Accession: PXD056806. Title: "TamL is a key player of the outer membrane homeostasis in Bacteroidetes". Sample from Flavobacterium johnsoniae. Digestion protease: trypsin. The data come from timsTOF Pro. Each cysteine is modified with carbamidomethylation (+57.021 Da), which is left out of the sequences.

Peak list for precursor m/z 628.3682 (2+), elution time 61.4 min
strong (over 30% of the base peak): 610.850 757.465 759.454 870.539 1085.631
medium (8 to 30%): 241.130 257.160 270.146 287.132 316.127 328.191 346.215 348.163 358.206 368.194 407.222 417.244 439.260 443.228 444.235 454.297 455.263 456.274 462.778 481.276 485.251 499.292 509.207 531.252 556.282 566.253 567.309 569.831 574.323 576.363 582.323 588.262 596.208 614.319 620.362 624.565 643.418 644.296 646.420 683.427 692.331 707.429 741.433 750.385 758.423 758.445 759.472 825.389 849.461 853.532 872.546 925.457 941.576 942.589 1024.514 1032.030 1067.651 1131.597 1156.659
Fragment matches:
| m/z | ion |
|---|---|
| 257.16 | y3-H2O |
| 346.22 | y4 |
| 368.19 | b5-H2O |
| 417.24 | y5 |
| 462.78 | y10-NH3^2 |
| 481.28 | b6-H2O |
| 499.29 | b6 |
| 569.83 | y13-H2O^2 |
| 643.42 | y7 |
| 757.47 | y8 |
| 870.54 | y9 |
| 941.58 | y10 |
| 1085.63 | y12 |
| 1156.66 | y13 |
Best match: VAGSALNLIAAGKA
Probability: 99%
PTMs: none
Backbone bonds with an ion: 8 of 13
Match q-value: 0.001
Order taken from the database: G3-S4, A11-A14